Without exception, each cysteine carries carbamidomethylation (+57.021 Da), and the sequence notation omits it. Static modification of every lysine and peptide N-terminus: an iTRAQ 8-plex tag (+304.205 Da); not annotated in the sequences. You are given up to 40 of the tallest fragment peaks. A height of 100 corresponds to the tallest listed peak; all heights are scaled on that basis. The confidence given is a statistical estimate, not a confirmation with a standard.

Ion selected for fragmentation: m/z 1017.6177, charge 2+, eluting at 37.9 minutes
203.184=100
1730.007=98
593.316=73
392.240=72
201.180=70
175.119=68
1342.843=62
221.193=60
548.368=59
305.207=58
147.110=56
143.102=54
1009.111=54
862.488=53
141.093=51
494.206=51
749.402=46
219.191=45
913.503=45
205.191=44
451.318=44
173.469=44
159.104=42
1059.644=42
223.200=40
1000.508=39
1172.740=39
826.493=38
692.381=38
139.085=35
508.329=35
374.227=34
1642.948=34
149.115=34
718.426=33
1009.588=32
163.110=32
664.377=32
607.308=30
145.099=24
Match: SSNVGLIQLNRPK - secure
Calculated mass: 2033.2207 Da
Precursor mass error: +0.1 ppm
Intensity explained: 32%
Order not shown by the fragments: S2-N3, Q8-R11
Ions assigned:
392.240: b1
451.318: y1
548.368: y2
593.316: b3
692.381: b4
749.402: b5
862.488: b6
1009.111: prec-NH3++
1059.644: y6
1172.740: y7
1342.843: y9
1642.948: y12

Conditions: The analysed material came from Sus scrofa domesticus. Sample details: run type: fraction series; strain: Duroc x Landrace x Large White crossbred; material: longissimus dorsi skeletal muscle; multiplexed diets: control (1.31% lysine), lysine deficiency (0.83% lysine), lysine rescue, pooled reference; fraction: 12. The digest was prepared with trypsin. For these measurements the instrument was Orbitrap Fusion and fragmentation was done by HCD.